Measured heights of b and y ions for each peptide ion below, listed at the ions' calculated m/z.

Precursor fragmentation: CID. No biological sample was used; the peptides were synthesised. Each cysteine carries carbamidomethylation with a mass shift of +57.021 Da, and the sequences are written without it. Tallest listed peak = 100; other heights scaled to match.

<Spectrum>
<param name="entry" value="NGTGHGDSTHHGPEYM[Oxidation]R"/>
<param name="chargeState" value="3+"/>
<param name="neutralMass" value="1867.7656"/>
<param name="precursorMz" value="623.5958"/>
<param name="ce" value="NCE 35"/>
<mz_array>243.1125 273.1194 322.1544 356.1602 453.2003 467.1997 482.6970 485.2177 521.7298 524.2212 551.2264 572.2537 579.7372 614.2603 615.7697 628.2636 639.2481 673.2831 692.7849 701.7939 711.3130 726.2802 768.3345 770.3233 774.3165 798.8340 827.3278 847.8342 849.3579 877.8686 905.3934 964.3867 1042.4523 1101.4457</mz_array>
<intensity_array>2 4 2 1 71 5 6 11 6 8 64 3 39 41 29 2 27 10 16 75 36 4 100 34 3 71 2 14 5 1 13 36 3 3</intensity_array>
<ann>"y3(2+)" "b3" "y2" "y5(2+)" "y7(2+)" "b5" "b10(2+)" "y3" "y8(2+)" "b6" "b11(2+)" "y9(2+)" "b12(2+)" "y4" "y10(2+)" "b13(2+)" "b7" "y11(2+)" "b14(2+)" "y12(2+)" "y5" "b8" "y6" "y13(2+)" "b15(2+)" "y14(2+)" "b9" "b16(2+)" "y15(2+)" "y16(2+)" "y7" "b10" "y8" "b11"</ann>
</Spectrum>

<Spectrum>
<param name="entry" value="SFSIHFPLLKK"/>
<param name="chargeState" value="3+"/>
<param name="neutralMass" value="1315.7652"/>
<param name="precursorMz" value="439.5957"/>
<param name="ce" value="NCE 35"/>
<mz_array>138.1075 147.1128 235.1077 251.1916 275.2078 286.6450 299.7180 322.1397 360.1792 373.2522 388.2918 408.7056 435.2238 441.7816 465.2476 498.3237 501.3759 521.7897 541.8397 572.2827 585.8372 598.4286 615.3739 719.3511 745.4971 882.5560 929.4880 1042.5720</mz_array>
<intensity_array>1 1 15 1 1 1 4 1 2 3 2 1 1 1 1 4 1 1 100 2 1 6 7 1 1 1 1 1</intensity_array>
<ann>"y2(2+)" "y1" "b2" "y4(2+)" "y2" "b5(2+)" "y5(2+)" "b3" "b6(2+)" "y6(2+)" "y3" "b7(2+)" "b4" "y7(2+)" "b8(2+)" "y8(2+)" "y4" "b9(2+)" "y9(2+)" "b5" "b10(2+)" "y5" "y10(2+)" "b6" "y6" "y7" "b8" "b9"</ann>
</Spectrum>

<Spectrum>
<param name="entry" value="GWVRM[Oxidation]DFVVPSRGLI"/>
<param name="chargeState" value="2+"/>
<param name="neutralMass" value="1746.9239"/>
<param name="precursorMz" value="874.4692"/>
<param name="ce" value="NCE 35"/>
<mz_array>343.1765 371.2345 454.7078 458.3085 494.3029 499.2776 504.2420 545.3406 602.3026 625.3341 642.3933 646.3130 703.3846 723.8692 741.4617 752.3799 752.9189 761.3399 808.9219 840.5302 908.4083 987.5986 1007.4767 1102.6255 1106.5452 1203.5979 1249.6609 1290.6300</mz_array>
<intensity_array>1 1 1 4 2 7 1 1 1 9 37 8 2 20 14 6 6 73 21 6 3 100 4 5 22 1 2 1</intensity_array>
<ann>"b3" "y7(2+)" "b7(2+)" "y4" "y9(2+)" "b4" "b8(2+)" "y5" "b10(2+)" "y11(2+)" "y6" "b5" "y12(2+)" "b12(2+)" "y7" "b13(2+)" "y13(2+)" "b6" "b14(2+)" "y8" "b7" "y9" "b8" "y10" "b9" "b10" "y11" "b11"</ann>
</Spectrum>

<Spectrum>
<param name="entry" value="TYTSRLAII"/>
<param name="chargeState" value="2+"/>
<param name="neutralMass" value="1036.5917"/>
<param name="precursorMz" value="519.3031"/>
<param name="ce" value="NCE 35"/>
<mz_array>245.1860 265.1183 293.2078 305.1532 316.2231 361.6952 366.1660 387.2476 397.2138 429.3072 453.1980 453.7558 468.7793 585.4083 609.2991 672.4403 722.3832 773.4880 793.4203 906.5043 936.5513</mz_array>
<intensity_array>23 17 1 1 2 1 3 1 15 5 2 100 1 2 8 8 9 61 60 42 1</intensity_array>
<ann>"y2" "b2" "y5(2+)" "b5(2+)" "y3" "b6(2+)" "b3" "y7(2+)" "b7(2+)" "y4" "b4" "b8(2+)" "y8(2+)" "y5" "b5" "y6" "b6" "y7" "b7" "b8" "y8"</ann>
</Spectrum>

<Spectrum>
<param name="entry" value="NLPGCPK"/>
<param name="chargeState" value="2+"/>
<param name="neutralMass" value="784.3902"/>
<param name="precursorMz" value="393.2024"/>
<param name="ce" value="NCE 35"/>
<mz_array>147.1128 228.1343 231.1125 244.1656 279.6389 325.1870 336.1809 382.2085 404.1962 461.2177 542.2391 558.2704 639.2919 671.3545</mz_array>
<intensity_array>1 43 1 1 6 1 1 1 1 1 1 100 1 1</intensity_array>
<ann>"y1" "b2" "y4(2+)" "y2" "y5(2+)" "b3" "y6(2+)" "b4" "y3" "y4" "b5" "y5" "b6" "y6"</ann>
</Spectrum>

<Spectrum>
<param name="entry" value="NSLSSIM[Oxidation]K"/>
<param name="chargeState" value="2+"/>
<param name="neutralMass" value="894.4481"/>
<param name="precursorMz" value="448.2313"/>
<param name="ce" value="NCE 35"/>
<mz_array>147.1128 202.0822 291.1518 294.1482 315.1663 347.6938 391.2098 402.1983 407.2323 489.2303 494.2643 581.2963 602.3144 694.3804 749.3498 781.4124</mz_array>
<intensity_array>3 23 1 3 36 4 10 7 4 1 17 100 1 67 5 7</intensity_array>
<ann>"y1" "b2" "y5(2+)" "y2" "b3" "y6(2+)" "y7(2+)" "b4" "y3" "b5" "y4" "y5" "b6" "y6" "b7" "y7"</ann>
</Spectrum>